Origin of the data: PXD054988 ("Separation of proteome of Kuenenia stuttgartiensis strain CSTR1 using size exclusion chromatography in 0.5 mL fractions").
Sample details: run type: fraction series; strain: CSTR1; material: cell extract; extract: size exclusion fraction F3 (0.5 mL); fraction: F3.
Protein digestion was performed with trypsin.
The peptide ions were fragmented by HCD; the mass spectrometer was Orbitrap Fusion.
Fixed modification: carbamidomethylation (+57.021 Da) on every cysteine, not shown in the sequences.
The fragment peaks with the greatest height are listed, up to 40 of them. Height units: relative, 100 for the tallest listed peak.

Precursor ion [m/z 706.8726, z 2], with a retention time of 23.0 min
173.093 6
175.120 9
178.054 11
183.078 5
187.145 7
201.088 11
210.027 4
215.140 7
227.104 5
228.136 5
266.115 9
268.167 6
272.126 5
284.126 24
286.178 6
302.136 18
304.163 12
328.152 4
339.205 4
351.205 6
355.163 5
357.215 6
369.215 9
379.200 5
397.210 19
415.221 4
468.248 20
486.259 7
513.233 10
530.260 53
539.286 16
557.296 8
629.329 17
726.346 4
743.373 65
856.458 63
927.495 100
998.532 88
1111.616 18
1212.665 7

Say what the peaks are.
175.12: y(1) +R | 304.16: y(2) +E | 530.26: y(4) +PE | 629.33: y(5) +V | 743.37: y(6) +N | 856.46: y(7) +I | 927.50: y(8) +A | 998.53: y(9) +A | 1111.62: y(10) +L | 1212.67: y(11) +T | 201.09: b(2) +EA | 302.14: b(3) +T | 415.22: b(4) +L | 486.26: b(5) +A | 557.30: b(6) +A | 513.23: y(4)-NH3 | 726.35: y(6)-NH3 | 183.08: b(2)-H2O | 284.13: b(3)-H2O | 397.21: b(4)-H2O | 468.25: b(5)-H2O | 539.29: b(6)-H2O | 173.09: a(2) | 187.15: int. TL-CO | 215.14: int. TL | 227.10: int. PE | 228.14: int. IN | 268.17: int. ATL-H2O | 286.18: int. ATL | 357.22: int. ATLA

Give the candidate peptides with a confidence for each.
EATLAAINVPEER (confidence 99%)

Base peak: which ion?
The ion y(8) gives the peak at m/z 927.495; it corresponds to the last 8 residues (AINVPEER), charge 1+.